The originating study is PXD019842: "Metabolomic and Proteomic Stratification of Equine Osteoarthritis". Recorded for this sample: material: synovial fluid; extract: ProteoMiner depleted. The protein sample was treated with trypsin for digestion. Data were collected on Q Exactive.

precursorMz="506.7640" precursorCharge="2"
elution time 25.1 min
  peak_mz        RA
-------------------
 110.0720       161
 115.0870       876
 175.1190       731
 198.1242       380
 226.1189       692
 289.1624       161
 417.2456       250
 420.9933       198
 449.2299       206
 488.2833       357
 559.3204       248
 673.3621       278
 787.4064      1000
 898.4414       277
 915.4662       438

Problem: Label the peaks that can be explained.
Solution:
y1 175.1190
y3 417.2456
y4 488.2833
y5 559.3204
y6 673.3621
y7 787.4064
y8 915.4662
b2 226.1189
y8-NH3 898.4414
y8-H2O^2 449.2299
a2 198.1242

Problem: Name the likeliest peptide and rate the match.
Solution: PQNNAALER
Match confidence: secure
Next best: none found